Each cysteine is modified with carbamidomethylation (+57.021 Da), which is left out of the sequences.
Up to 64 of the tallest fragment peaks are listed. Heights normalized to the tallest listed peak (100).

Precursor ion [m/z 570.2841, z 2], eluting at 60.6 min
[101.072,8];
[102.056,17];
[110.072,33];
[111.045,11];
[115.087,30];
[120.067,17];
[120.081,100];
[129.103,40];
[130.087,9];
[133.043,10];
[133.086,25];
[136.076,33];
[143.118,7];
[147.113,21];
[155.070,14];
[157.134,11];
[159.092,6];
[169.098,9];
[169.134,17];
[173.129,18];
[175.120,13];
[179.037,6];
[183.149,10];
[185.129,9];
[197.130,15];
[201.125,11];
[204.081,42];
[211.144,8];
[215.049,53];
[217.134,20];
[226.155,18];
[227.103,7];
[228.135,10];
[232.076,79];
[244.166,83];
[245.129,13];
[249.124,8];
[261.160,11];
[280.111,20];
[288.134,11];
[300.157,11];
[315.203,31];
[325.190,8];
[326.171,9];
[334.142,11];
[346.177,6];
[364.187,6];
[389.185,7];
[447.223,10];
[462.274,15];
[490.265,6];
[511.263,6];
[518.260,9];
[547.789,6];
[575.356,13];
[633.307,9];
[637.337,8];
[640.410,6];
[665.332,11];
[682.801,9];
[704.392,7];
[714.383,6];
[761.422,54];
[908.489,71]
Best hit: ACFGELFAPK
Confidence: near certain
Modified residues: only the fixed ones; Precursor mass error: +4.8 ppm; Matched intensity: 54%; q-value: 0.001; Source protein: Four and a half LIM domains protein 3 (FHL3, Q13643); Organism: Homo sapiens; Specificity: one end was not made by the enzyme
Annotation:
147.113 y1+
244.166 y2+
315.203 y3+
462.274 y4+
575.356 y5+
761.422 y7+
908.489 y8+
232.076 b2+
129.103 y1-H2O+
130.087 y1-NH3+
226.155 y2-H2O+
204.081 a2+
169.098 int. AP
261.160 int. LF
300.157 int. GEL
334.142 int. FGE
447.223 int. FGEL
102.056 E immonium
120.081 F immonium
133.043 C(cam) immonium

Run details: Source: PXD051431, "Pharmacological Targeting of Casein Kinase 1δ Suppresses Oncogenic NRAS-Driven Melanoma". Species of origin: Homo sapiens. The study asks how oncogenic NRAS Q61 mutants are stabilised in melanoma and identifies CK1δ and the deubiquitinase USP46 as regulators. Tandem affinity purification coupled to mass spectrometry was used to find interactors of FLAG-S-tagged NRAS Q61R and USP46, compared with an empty vector control, in melanoma cells. Enzyme: trypsin. Setup: Q Exactive, HCD.